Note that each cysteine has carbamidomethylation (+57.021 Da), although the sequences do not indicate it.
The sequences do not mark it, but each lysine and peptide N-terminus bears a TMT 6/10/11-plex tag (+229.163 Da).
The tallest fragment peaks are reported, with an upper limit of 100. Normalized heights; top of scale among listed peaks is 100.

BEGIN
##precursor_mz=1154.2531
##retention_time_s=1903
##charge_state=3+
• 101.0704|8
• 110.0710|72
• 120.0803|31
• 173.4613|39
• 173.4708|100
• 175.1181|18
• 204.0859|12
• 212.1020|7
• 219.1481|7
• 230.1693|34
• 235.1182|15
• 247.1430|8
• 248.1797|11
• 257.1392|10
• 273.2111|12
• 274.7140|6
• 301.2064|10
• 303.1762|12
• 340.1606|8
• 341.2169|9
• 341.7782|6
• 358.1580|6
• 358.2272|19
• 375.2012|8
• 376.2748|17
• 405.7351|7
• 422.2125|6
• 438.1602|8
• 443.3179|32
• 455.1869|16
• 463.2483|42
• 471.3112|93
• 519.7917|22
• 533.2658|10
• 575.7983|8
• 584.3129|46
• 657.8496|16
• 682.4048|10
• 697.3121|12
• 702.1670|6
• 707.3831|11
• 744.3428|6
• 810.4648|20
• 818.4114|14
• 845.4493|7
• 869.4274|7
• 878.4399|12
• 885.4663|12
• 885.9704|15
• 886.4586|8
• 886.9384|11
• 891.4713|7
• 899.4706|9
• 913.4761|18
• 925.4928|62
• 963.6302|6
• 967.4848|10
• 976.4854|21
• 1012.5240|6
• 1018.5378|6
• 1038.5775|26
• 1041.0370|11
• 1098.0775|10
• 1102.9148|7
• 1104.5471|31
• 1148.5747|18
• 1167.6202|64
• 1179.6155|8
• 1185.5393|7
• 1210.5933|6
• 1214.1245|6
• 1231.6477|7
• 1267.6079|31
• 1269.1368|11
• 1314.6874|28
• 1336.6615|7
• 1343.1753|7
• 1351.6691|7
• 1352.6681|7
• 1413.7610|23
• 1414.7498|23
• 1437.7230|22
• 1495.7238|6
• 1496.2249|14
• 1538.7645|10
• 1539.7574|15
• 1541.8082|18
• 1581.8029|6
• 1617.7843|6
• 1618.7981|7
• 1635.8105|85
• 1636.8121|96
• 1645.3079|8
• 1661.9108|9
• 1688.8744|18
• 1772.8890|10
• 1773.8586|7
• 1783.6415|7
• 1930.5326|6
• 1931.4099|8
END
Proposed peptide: AGLPNQDLEFVQFHPTGIYGAGCLITEGAR
How sure: confident
Modifications: only the fixed ones
Molecular formula: C152[13C]4H239N40[15N]O46S
Precursor error: -2.1 ppm
Share of listed intensity explained: 64%
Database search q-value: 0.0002
Protein match: Succinate dehydrogenase [ubiquinone] flavoprotein subunit, mitochondrial (CTHT_0057970, G0SCP6)
Protein positions: 284-313
Precursor neutral mass: 3459.737 Da
Peak assignments: imm. Q = 101.0704 | imm. H = 110.0710 | imm. F = 120.0803 | y1 = 175.1181 | internal PN = 212.1020 | internal FV-CO = 219.1481 | cleaved tag = 230.1693 | internal HP = 235.1182 | internal FV = 247.1430 | a1 = 273.2111 | b1 = 301.2064 | y3 = 303.1762 | internal PNQ = 340.1606 | internal DLE = 358.1580 | b2 = 358.2272 | internal FVQ = 375.2012 | a3 = 443.3179 | internal PNQD = 455.1869 | b3 = 471.3112 | y5 = 533.2658 | b5 = 682.4048 | internal PNQDLE = 697.3121 | b6 = 810.4648 | y16++ = 818.4114 | y17++ = 886.9384 | b14++ = 913.4761 | b7 = 925.4928 | y9 = 976.4854 | b16++ = 1012.5240 | b8 = 1038.5775 | b17++ = 1041.0370 | y11 = 1104.5471 | parent-NH3+++ = 1148.5747 | b9 = 1167.6202 | y12 = 1267.6079 | b10 = 1314.6874 | b23++ = 1351.6691 | b11 = 1413.7610 | y14 = 1437.7230 | y27++ = 1495.7238 | y27++ M+1 = 1496.2249 | y15 = 1538.7645 | y15 M+1 = 1539.7574 | b12 = 1541.8082 | y16-H2O = 1617.7843 | y16-NH3 = 1618.7981 | y16 = 1635.8105 | y16 M+1 = 1636.8121 | b13 = 1688.8744 | y17 = 1772.8890

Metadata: The sample was sourced from Thermochaetoides thermophila. Sample conditions: strain: CGMCC 3.17990; material: mycelium; medium: CCM medium; time: 3 days growth; temperature: 30, 50 and 55 °C mixed in one TMT set; fraction: 9. Digestion was done with trypsin. Run on Q Exactive Plus, fragmented with HCD.